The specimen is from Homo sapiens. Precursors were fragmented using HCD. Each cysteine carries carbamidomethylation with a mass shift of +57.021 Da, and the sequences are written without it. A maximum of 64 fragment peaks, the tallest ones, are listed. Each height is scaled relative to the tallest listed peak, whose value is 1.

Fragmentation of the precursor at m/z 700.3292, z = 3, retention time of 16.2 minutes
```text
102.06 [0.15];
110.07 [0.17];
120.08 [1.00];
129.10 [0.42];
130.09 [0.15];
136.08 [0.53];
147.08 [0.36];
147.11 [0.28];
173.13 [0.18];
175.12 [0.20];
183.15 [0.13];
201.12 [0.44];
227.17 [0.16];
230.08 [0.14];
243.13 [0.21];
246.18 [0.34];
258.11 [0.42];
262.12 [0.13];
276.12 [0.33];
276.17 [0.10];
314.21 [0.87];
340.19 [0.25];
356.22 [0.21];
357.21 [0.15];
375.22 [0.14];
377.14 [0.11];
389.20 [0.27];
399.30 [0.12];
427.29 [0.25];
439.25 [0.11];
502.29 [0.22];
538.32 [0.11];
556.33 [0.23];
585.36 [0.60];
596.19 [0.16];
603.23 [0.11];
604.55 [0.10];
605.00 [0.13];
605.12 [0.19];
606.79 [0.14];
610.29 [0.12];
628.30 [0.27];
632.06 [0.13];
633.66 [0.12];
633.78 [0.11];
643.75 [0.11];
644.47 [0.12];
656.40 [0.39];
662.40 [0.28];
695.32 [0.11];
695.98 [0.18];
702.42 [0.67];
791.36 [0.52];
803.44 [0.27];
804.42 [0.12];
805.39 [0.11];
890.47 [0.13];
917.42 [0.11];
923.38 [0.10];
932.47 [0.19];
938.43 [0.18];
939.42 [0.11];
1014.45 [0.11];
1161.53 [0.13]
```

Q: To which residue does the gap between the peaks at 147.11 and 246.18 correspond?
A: Measured gap 99.07 versus residue mass 99.07: a match to valine (V).

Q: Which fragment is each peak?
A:
120.08: immonium F
585.36: y5
136.08: immonium Y
791.36: b8
129.10: y1-H2O
656.40: y6
246.18: y2
147.11: y1
803.44: y7
628.30: b7
340.19: internal-PIE
932.47: y8
938.43: b9
357.21: y3-H2O
130.09: y1-NH3
102.06: immonium E
375.22: y3
1161.53: y10
610.29: b7-H2O
439.25: internal-PIEV
377.14: internal-FND

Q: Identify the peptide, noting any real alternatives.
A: KAANDAGYFNDEM[Oxidation]APIEVK
Confidence in the match: 0.99
Other contenders: -